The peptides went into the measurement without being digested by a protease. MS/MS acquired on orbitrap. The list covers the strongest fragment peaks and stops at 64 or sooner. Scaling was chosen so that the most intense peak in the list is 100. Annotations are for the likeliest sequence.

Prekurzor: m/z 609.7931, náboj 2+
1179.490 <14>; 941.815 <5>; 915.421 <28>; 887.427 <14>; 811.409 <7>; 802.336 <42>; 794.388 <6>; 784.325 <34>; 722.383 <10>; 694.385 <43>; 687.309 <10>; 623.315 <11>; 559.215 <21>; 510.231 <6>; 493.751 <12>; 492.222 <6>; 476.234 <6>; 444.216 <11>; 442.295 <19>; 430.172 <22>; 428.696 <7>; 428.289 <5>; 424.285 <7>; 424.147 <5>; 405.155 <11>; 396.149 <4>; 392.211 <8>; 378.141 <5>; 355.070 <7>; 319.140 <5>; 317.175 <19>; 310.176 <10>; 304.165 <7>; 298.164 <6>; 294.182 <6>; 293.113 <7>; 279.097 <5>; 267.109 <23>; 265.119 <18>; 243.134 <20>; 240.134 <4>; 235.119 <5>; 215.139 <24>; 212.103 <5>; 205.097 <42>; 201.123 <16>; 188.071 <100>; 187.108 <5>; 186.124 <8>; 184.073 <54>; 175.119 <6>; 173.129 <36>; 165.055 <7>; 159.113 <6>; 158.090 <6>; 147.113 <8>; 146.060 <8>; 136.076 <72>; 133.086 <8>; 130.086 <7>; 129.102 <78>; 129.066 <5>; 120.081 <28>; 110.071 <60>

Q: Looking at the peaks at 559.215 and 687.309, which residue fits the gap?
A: The gap comes to 128.094. The residue that fits is lysine (K), residue mass 128.095.

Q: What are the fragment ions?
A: 205.097 (y1) | 304.165 (y2) | 293.113 (b2) | 430.172 (b3) | 559.215 (b4) | 687.309 (b5) | 802.336 (b6) | 915.421 (b7) | 784.325 (b6-H2O) | 265.119 (a2) | 887.427 (a7) | 378.141 (EHE-H2O internal) | 396.149 (EHE internal) | 510.231 (HEKD internal) | 110.071 (immonium H) | 136.076 (immonium Y)

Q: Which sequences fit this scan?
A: YEHEKDLVW, 99%

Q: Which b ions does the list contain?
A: b2, b3, b4, b5, b6 and b7.

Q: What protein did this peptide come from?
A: Phosphatidylinositol 4,5-bisphosphate 3-kinase catalytic subunit delta isoform (PIK3CD, O00329), residues 524 to 532.